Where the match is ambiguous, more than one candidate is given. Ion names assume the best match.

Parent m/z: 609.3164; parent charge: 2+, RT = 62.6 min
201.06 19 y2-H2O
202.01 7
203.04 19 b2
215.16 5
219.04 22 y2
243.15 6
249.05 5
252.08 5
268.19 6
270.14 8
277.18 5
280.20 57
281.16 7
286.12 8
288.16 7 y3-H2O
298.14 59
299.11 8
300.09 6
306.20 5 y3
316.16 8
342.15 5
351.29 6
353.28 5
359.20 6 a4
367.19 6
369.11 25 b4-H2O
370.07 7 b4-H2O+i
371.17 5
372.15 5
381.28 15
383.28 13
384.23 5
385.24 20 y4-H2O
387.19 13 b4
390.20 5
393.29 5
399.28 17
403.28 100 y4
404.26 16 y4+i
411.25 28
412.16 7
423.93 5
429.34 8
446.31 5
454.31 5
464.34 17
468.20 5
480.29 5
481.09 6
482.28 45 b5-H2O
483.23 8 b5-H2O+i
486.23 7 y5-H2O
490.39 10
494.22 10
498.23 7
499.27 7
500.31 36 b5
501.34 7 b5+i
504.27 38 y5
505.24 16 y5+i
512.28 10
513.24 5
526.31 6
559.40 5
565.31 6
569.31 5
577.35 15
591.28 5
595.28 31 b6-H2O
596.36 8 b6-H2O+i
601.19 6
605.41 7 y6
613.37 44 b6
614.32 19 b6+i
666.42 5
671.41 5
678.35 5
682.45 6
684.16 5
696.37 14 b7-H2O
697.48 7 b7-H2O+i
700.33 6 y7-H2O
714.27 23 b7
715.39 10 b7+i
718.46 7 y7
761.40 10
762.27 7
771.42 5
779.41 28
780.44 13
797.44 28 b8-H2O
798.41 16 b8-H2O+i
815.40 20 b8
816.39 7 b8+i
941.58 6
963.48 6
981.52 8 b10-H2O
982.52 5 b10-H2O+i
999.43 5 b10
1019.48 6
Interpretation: SDPSLLTTPSLS (confident)
PTMs: none
Error: -0.4 ppm
Bond coverage: 8 of 11
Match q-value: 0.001
From protein: FAM10 family protein At4g22670 (At4g22670, Q93YR3)
Residues: 18-29
Neutral mass: 1216.618 Da
Residues the ladder does not order: S1-D2, P3-S4, L11-S12

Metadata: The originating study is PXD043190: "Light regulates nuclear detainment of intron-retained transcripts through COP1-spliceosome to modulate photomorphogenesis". Organism: Arabidopsis thaliana. Recorded for this sample: genotype: DCS6 overexpression (YFP tag); treatment: immunoprecipitation bait DCS6 (YFP tag). Cleavage enzyme: trypsin. Fragment spectra were generated by HCD and measured on Orbitrap Fusion. Low-resolution MS/MS; allow 0.5 m/z on fragment masses.